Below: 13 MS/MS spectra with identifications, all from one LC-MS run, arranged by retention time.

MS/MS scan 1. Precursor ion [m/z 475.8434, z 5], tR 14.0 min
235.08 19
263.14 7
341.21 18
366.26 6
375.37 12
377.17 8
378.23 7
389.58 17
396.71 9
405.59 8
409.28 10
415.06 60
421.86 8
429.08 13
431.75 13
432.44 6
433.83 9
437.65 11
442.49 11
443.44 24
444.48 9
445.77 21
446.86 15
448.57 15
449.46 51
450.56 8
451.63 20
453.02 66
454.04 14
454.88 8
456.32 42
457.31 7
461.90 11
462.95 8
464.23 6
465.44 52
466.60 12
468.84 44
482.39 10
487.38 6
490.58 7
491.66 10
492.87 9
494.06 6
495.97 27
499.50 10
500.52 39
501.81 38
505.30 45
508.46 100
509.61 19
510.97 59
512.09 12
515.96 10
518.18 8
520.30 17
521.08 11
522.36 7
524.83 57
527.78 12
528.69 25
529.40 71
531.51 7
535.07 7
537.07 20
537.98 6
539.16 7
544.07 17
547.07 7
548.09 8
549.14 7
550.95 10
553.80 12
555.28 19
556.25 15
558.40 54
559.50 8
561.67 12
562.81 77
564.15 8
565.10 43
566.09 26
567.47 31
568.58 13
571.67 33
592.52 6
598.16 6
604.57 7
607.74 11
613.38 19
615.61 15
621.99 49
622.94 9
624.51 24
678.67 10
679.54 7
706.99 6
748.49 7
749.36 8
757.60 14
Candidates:
1. DFDRSKEHINIGTIGHVDHGK: 0.99
Calculated monoisotopic mass: 2374.1778 Da
Interpreted peaks: 235.08 [a2], 263.14 [b2], 341.21 [y3], 375.37 [b6^2 or y7^2], 415.06 [b10^3], 456.32 [y4], 457.31 [y4 iso1], 508.46 [b8^2], 510.97 [y10^2], 555.28 [y5], 565.10 [b9^2], 567.47 [y11^2], 621.99 [b10^2], 624.51 [y12^2], 706.99 [b12^2], 749.36 [y7 or b6], 757.60 [b13^2]

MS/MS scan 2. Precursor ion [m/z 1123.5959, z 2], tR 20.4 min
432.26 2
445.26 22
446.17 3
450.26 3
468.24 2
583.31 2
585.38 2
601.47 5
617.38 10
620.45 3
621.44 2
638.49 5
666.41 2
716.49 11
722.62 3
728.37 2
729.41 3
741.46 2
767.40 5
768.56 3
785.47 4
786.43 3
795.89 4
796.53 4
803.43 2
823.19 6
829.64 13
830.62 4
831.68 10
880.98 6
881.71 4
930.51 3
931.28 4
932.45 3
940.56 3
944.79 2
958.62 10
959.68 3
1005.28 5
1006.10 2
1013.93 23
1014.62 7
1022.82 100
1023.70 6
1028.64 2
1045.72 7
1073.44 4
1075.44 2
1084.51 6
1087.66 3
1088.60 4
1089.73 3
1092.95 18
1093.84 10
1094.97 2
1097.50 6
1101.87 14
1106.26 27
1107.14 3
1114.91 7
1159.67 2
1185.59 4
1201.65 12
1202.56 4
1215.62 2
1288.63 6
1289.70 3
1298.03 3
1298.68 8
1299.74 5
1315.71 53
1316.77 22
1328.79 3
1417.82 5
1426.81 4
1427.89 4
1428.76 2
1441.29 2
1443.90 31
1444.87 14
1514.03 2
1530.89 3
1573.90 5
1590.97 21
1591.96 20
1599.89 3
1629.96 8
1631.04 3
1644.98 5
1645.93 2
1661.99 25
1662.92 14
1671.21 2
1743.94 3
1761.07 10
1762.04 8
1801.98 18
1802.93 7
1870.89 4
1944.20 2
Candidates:
1. TTPSVVAFKNNEEIVGDAAKR: 0.99
Calculated monoisotopic mass: 2245.1703 Da
Interpreted peaks: 445.26 [y4], 446.17 [y4 iso1], 468.24 [b5-18], 585.38 [b6], 601.47 [y11^2], 617.38 [y6], 638.49 [b7-18], 716.49 [y7], 722.62 [y13^2], 785.47 [b8-18], 786.43 [b8-18 iso1], 803.43 [b8], 829.64 [y8], 830.62 [y8 iso1], 831.68 [y15^2], 940.56 [y9-18], 958.62 [y9], 959.68 [y9 iso1], 1022.82 [y19^2], 1028.64 [b10-17], 1045.72 [b10], 1087.66 [y10], 1159.67 [b11], 1201.65 [y11], 1202.56 [y11 iso1], 1288.63 [b12], 1289.70 [b12 iso1], 1298.68 [y12-17], 1299.74 [y12-17 iso1], 1315.71 [y12], 1316.77 [y12 iso1], 1417.82 [b13], 1426.81 [y13-17], 1427.89 [y13-17 iso1], 1443.90 [y13], 1444.87 [y13 iso1], 1530.89 [b14], 1573.90 [y14-17], 1590.97 [y14], 1591.96 [y14 iso1], 1629.96 [b15], 1631.04 [b15 iso1], 1644.98 [y15-17], 1645.93 [y15-17 iso1], 1661.99 [y15], 1662.92 [y15 iso1], 1743.94 [y16-17], 1761.07 [y16], 1762.04 [y16 iso1], 1801.98 [b17], 1802.93 [b17 iso1], 1944.20 [b19]

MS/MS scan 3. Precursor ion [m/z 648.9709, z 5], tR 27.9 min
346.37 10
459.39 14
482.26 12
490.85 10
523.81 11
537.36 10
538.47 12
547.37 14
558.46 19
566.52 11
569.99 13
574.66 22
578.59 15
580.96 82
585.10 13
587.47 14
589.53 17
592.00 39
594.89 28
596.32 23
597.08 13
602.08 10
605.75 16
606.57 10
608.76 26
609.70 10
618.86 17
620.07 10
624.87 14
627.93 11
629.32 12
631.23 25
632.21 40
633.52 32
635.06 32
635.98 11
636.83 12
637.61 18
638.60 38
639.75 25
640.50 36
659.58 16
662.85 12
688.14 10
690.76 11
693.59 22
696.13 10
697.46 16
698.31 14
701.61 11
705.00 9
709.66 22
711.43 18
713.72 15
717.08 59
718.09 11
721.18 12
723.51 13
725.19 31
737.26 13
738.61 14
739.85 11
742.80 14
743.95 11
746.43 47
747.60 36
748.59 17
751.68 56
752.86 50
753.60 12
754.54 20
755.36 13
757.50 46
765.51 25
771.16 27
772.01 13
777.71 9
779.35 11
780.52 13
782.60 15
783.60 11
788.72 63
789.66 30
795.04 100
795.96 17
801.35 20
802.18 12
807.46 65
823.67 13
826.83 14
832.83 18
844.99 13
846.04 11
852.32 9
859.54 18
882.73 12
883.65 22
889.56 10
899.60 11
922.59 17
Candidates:
1. SKEHINIGTIGHVDHGKTTLTAAISTVLAKK: 0.99
Calculated monoisotopic mass: 3239.7990 Da
Interpreted peaks: 346.37 [y3], 459.39 [y4], 482.26 [b4], 558.46 [y5], 580.96 [y17^3], 659.58 [y6], 717.08 [y21^3], 746.43 [y7], 751.68 [b14^2], 795.04 [b23^3], 807.46 [y24^3], 859.54 [y8]

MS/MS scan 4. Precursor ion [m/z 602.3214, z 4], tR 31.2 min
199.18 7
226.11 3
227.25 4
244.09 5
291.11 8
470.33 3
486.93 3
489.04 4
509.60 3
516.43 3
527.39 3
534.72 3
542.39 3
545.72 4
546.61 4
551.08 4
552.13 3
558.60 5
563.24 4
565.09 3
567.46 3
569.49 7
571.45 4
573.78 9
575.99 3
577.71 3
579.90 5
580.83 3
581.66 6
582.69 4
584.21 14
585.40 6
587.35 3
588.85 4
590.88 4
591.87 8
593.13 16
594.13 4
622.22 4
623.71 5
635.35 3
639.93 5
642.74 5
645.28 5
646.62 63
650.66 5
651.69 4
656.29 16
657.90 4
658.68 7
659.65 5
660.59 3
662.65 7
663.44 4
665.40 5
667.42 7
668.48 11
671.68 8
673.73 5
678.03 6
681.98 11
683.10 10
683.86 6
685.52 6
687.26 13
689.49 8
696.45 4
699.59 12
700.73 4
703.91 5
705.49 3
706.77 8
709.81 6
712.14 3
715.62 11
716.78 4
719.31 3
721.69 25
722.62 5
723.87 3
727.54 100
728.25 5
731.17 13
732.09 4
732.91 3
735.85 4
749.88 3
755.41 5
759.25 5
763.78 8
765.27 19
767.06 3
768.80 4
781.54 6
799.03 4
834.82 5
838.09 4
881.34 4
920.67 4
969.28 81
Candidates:
1. IINEPTAAALAFGLDKTEKEM[Oxidation]K: 0.99
Calculated monoisotopic mass: 2405.2512 Da
Interpreted peaks: 227.25 [b2], 470.33 [b4], 567.46 [b5], 646.62 [y18^3], 668.48 [b6], 706.77 [y12^2], 727.54 [y20^3], 763.78 [y13^2], 765.27 [y21^3], 969.28 [y18^2]

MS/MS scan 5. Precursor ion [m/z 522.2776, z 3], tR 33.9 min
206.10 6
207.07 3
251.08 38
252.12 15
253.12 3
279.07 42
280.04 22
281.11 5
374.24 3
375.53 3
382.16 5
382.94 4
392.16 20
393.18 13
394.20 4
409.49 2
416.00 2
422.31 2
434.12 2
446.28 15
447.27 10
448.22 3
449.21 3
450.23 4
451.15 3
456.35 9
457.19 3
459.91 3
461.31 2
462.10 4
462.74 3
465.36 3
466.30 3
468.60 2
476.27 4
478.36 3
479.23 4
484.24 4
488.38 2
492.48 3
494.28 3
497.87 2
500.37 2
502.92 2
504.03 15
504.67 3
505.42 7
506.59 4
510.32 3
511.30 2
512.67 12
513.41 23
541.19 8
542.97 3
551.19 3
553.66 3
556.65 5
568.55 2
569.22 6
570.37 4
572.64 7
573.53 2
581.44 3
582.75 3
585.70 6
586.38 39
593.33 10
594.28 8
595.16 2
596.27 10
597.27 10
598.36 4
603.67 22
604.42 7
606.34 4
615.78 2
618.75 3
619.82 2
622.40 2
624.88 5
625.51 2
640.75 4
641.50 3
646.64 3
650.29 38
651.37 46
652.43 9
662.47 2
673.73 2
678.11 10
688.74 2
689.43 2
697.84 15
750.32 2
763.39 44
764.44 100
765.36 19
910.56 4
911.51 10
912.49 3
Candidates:
1. AVITVPAYFDNAQR: 0.90
Calculated monoisotopic mass: 1563.8045 Da
Interpreted peaks: 374.24 [y3], 456.35 [a5], 488.38 [y4], 541.19 [y9^2], 581.44 [b6], 596.27 [b11^2], 697.84 [y12^2], 750.32 [y6]

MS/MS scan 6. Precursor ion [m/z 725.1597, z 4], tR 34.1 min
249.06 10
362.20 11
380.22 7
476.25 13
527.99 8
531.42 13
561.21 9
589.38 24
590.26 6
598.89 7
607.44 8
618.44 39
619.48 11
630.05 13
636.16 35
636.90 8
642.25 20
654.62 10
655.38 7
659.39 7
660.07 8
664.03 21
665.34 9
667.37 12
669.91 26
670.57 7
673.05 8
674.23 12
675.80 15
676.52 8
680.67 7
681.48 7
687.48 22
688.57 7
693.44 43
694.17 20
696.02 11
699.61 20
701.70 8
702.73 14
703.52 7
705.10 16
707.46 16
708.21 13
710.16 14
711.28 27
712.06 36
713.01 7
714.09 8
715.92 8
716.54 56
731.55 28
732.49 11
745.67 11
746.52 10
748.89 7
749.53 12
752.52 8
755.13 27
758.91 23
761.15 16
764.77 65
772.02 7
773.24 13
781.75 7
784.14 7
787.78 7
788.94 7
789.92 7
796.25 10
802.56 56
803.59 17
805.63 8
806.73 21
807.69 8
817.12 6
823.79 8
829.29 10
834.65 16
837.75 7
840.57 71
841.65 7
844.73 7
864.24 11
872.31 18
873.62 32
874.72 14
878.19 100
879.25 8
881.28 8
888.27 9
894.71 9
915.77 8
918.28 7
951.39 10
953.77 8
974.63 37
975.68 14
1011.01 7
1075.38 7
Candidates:
1. EHINIGTIGHVDHGKTTLTAAISTVLAK: 0.99
Calculated monoisotopic mass: 2896.5771 Da
Interpreted peaks: 362.20 [b3-18], 380.22 [b3], 476.25 [b4-18], 531.42 [y5], 589.38 [b5-18], 607.44 [b5], 618.44 [y6], 619.48 [y6 iso1], 712.06 [y21^3], 731.55 [y7], 732.49 [y7 iso1], 764.77 [y23^3], 802.56 [y8], 803.59 [y8 iso1], 806.73 [y16^2], 840.57 [y25^3], 864.24 [y17^2], 873.62 [y9], 874.72 [y9 iso1], 878.19 [y26^3], 974.63 [y10], 975.68 [y10 iso1]

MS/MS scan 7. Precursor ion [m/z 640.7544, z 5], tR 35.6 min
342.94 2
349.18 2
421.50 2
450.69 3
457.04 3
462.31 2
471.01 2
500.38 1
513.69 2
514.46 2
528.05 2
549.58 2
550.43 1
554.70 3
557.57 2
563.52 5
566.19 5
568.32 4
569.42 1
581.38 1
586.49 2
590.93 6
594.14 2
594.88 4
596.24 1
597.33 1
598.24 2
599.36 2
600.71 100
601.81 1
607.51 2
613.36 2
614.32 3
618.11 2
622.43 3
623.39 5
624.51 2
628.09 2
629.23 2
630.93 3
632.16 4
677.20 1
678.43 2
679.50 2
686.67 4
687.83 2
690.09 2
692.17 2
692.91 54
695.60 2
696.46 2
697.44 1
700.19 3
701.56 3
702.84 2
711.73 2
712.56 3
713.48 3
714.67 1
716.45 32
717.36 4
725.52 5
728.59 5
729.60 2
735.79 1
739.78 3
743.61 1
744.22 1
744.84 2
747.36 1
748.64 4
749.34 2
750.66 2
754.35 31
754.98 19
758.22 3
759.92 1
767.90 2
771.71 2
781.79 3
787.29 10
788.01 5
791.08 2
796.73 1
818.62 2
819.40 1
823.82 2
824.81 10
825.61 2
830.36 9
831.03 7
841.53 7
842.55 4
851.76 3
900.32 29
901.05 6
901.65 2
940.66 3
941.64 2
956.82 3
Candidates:
1. VKLSNGIEVNAYIPGEGHNLQEHSIVLIR: 0.99
Calculated monoisotopic mass: 3198.7149 Da
Interpreted peaks: 599.36 [b6], 600.71 [y16^3], 712.56 [b7], 716.45 [y19^3], 754.35 [y20^3], 787.29 [y21^3], 830.36 [y22^3], 841.53 [b8], 842.55 [b8 iso1], 900.32 [y16^2]

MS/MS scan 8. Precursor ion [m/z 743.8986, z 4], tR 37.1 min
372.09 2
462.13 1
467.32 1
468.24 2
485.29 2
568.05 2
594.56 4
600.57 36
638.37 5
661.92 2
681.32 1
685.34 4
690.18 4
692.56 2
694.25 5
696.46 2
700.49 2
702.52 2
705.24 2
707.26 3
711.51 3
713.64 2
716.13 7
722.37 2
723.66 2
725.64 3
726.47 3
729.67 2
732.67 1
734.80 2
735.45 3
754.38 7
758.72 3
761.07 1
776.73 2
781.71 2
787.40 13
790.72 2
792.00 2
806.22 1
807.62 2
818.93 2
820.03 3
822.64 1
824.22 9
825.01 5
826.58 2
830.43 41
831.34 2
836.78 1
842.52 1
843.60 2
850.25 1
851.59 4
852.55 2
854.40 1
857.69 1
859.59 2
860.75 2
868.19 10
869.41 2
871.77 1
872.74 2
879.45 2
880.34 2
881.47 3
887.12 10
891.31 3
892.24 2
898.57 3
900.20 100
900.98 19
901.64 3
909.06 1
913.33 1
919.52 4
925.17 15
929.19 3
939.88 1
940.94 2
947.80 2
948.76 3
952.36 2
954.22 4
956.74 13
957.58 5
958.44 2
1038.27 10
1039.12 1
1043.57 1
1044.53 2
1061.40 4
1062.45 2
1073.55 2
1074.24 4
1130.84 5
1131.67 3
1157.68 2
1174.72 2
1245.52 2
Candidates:
1. LSNGIEVNAYIPGEGHNLQEHSIVLIR: 0.99
Calculated monoisotopic mass: 2971.5516 Da
Interpreted peaks: 468.24 [b5-17], 485.29 [b5], 600.57 [y16^3], 787.40 [y21^3 or b22^3], 824.22 [y22-18^3], 830.43 [y22^3], 851.59 [y15^2], 868.19 [y23^3], 887.12 [y24^3], 898.57 [b9], 900.20 [y16^2], 925.17 [y25^3], 956.74 [y17^2], 1038.27 [y18^2], 1044.53 [b10-17], 1061.40 [b10], 1062.45 [b10 iso1], 1073.55 [y19^2], 1130.84 [y20^2]

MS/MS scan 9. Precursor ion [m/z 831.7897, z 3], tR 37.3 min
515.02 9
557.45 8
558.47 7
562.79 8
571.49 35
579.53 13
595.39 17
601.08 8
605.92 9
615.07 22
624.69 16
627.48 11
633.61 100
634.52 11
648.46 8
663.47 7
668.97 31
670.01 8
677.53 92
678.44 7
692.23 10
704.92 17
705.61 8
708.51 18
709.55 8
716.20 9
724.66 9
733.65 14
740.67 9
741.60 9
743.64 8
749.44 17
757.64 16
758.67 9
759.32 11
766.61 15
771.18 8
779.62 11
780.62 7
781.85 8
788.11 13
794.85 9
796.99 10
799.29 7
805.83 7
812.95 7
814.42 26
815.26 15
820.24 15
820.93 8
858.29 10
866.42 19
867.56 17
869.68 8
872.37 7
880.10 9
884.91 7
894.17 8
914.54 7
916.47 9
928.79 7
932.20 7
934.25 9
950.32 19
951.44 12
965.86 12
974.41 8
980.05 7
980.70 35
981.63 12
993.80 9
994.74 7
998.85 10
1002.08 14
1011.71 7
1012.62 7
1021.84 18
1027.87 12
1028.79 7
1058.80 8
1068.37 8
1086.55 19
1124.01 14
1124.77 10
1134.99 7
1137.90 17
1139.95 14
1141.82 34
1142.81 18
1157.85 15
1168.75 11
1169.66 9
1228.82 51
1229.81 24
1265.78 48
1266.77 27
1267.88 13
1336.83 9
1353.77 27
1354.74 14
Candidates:
1. SKKIGILTSGGDAPGMNSAISFLTK: 0.99
Calculated monoisotopic mass: 2492.3309 Da
Interpreted peaks: 579.53 [b12^2], 595.39 [y5], 615.07 [b13^2], 627.48 [b6], 633.61 [y12^2], 663.47 [b14^2], 668.97 [y13^2], 692.23 [b15^2], 708.51 [y6], 709.55 [y6 iso1], 740.67 [b7], 757.64 [b16^2], 779.62 [y7], 780.62 [y7 iso1], 814.42 [b17^2], 858.29 [b18^2], 928.79 [b9], 934.25 [y19^2], 950.32 [b20^2], 980.70 [y9], 981.63 [y9 iso1], 993.80 [b21^2], 1139.95 [y23^2], 1168.75 [y11], 1169.66 [y11 iso1], 1228.82 [b13], 1229.81 [b13 iso1], 1265.78 [y12], 1266.77 [y12 iso1], 1336.83 [y13]

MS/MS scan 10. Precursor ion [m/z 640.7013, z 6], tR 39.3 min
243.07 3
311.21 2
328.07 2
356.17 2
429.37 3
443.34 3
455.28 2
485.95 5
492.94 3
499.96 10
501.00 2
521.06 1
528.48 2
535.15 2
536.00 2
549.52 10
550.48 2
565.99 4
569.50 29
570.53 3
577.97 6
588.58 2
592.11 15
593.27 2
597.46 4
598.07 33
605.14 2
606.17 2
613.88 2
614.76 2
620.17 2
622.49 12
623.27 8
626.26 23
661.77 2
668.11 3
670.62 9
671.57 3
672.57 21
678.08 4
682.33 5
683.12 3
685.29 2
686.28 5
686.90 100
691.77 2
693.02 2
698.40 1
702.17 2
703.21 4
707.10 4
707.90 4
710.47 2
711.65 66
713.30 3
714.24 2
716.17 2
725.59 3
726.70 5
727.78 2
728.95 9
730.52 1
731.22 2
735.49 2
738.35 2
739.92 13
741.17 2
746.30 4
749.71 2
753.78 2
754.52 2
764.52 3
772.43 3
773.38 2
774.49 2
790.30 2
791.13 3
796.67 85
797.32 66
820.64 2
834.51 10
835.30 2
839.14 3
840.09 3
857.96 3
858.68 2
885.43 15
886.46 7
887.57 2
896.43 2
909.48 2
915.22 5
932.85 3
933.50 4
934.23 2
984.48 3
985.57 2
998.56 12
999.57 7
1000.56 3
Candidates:
1. ISSGPKSDILVGNALPLAKIPEGTFVHNIELKPGAGAK: 0.90
Calculated monoisotopic mass: 3838.1357 Da
Interpreted peaks: 499.96 [b10^2], 549.52 [b11^2 or y11^2], 670.62 [b14^2], 772.43 [b8], 796.67 [y23^3], 834.51 [y24^3], 885.43 [b9], 886.46 [b9 iso1], 998.56 [b10], 999.57 [b10 iso1]

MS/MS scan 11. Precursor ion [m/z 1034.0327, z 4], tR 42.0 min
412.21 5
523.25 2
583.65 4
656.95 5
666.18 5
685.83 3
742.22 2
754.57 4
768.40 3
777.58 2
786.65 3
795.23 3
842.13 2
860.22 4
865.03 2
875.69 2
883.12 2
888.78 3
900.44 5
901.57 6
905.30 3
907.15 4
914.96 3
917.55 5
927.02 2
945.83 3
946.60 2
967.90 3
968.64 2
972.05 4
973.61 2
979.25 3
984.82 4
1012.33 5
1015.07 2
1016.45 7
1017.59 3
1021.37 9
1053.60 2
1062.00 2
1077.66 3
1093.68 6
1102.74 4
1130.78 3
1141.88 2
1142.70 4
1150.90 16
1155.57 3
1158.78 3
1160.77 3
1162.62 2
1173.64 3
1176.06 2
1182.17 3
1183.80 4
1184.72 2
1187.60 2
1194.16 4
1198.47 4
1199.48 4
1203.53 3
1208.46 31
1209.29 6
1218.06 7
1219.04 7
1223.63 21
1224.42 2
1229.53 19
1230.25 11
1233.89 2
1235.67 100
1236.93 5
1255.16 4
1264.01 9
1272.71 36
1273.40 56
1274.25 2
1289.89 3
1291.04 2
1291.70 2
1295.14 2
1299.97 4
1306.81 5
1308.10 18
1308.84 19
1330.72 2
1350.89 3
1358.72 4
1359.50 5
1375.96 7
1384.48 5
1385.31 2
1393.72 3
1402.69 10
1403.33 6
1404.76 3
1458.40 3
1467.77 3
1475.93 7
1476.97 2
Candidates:
1. NTTIPVTKSQIFSTAEDNQTEVTISVVQGERQLAADNK: 0.90
Calculated monoisotopic mass: 4132.0924 Da
Interpreted peaks: 1021.37 [y19-17^2], 1150.90 [y21^2], 1183.80 [b11], 1184.72 [b11 iso1], 1208.46 [y22^2], 1223.63 [b34-18^3], 1229.53 [y11], 1235.67 [y34^3], 1264.01 [y23-18^2 or y23-17^2], 1272.71 [y23^2], 1308.10 [y24^2], 1330.72 [b12]

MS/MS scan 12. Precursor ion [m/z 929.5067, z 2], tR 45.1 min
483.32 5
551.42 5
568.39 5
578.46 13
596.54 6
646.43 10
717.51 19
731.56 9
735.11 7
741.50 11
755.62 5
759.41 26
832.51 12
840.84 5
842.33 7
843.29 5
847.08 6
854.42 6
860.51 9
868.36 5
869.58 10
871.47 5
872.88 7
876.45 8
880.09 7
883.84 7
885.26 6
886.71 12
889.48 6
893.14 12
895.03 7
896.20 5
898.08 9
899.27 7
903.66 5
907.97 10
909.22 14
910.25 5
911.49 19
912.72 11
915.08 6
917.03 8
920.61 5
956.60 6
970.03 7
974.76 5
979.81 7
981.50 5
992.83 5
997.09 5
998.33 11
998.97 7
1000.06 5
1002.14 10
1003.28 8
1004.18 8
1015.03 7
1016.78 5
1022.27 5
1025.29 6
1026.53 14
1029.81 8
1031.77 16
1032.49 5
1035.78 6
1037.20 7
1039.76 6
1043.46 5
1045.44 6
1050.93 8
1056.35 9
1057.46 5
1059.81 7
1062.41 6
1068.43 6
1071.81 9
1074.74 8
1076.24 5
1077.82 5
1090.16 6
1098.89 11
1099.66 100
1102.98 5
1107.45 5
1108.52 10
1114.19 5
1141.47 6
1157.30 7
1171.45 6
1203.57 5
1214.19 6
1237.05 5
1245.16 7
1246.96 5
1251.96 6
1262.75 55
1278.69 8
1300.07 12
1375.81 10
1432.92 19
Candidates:
1. GIAALGIYPAVDPLASSSR: 0.90
Calculated monoisotopic mass: 1856.9996 Da
Interpreted peaks: 483.32 [b6], 568.39 [a7], 578.46 [b7-18], 596.54 [b7], 717.51 [y7], 731.56 [a8], 741.50 [b8-18], 759.41 [b8], 832.51 [y8], 1099.66 [y11], 1262.75 [y12], 1375.81 [y13], 1432.92 [y14]

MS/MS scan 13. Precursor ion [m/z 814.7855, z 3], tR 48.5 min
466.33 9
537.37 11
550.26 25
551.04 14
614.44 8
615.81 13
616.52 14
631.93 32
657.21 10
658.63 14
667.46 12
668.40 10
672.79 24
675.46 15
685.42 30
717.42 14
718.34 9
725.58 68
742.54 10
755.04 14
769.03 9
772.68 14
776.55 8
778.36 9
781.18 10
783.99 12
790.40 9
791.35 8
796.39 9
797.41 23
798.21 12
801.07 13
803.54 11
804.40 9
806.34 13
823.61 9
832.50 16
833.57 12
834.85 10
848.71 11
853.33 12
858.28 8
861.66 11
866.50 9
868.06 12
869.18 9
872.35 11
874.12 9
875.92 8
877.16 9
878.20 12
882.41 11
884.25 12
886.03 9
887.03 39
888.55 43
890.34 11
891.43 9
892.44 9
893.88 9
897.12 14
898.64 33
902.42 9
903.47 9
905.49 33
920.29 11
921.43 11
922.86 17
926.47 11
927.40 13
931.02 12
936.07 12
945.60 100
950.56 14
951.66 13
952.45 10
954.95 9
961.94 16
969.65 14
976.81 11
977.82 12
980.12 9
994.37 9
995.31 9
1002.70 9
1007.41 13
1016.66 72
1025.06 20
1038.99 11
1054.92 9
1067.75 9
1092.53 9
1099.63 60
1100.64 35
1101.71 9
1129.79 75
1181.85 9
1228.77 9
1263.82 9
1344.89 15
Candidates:
1. TVLDRGIAALGIYPAVDPLASSSR: 0.90
Calculated monoisotopic mass: 2441.3278 Da
Interpreted peaks: 631.93 [y12^2], 717.42 [y7], 832.50 [y8], 1002.70 [y10], 1067.75 [b11], 1099.63 [y11], 1100.64 [y11 iso1]

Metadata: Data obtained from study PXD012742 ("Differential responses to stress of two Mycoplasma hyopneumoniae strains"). Organisms in this study: Mesomycoplasma hyopneumoniae J and Mesomycoplasma hyopneumoniae 7448. The study compares proteome responses to heat and oxidative stress between a pathogenic (7448) and a non-pathogenic (J) strain of Mycoplasma hyopneumoniae. Cultures of each strain were grown under control or stress conditions, with biological replicates each analysed twice by LC-MS/MS. Recorded for this sample: strain: 7448; treatment: control (no stress). Digestion protease: trypsin. Tandem mass spectra were obtained on LTQ Orbitrap Elite by means of CID fragmentation. Low-resolution MS/MS; allow 0.5 m/z on fragment masses.